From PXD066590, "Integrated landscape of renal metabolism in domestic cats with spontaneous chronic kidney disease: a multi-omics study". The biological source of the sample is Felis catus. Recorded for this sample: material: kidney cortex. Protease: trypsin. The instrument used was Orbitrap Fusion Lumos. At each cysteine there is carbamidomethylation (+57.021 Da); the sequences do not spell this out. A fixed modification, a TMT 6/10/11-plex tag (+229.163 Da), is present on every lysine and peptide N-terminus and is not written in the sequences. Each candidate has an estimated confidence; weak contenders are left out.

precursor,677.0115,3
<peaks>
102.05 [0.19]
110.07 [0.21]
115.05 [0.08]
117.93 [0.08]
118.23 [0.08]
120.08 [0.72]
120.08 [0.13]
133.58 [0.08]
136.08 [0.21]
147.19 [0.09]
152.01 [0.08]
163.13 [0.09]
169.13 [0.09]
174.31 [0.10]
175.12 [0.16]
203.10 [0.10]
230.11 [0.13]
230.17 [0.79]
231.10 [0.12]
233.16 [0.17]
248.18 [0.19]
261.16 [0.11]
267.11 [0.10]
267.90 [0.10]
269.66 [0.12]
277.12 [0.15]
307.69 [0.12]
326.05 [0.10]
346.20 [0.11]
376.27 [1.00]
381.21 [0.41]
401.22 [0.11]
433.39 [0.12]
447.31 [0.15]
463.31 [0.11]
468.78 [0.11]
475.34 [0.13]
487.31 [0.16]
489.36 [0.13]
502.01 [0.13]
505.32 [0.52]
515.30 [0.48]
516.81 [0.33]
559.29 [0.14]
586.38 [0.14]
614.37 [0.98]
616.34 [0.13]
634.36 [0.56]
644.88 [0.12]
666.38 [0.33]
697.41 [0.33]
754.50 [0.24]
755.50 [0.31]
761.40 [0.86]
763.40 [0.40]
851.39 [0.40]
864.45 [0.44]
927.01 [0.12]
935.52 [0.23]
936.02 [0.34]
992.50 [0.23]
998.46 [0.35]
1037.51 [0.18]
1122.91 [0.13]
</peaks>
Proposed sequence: GDIVM(ox)FEGATEEEK (prob. 99%)
Modifications: oxidation on M5 | Elemental formula: C82[13C]8H143N17[15N]2O31S | Precursor mass error: -0.0 ppm | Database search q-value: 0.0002 | Neutral mass: 2028.013 Da
Explained peaks:
* 376.27 = y1
* 505.32 = y2
* 634.36 = y3
* 763.40 = y4
* 864.45 = y5
* 992.50 = y7
* 515.30 = b3
* 614.37 = b4
* 761.40 = b5
* 1037.51 = b7
* 616.34 = y3-H2O
* 697.41 = b5-CH4SO
* 487.31 = a3
* 586.38 = a4
* 203.10 = int. TE-CO
* 230.11 = int. GAT
* 231.10 = int. TE
* 277.12 = int. FE
* 102.05 = E immonium
* 120.08 = F immonium
* 230.17 = tag ion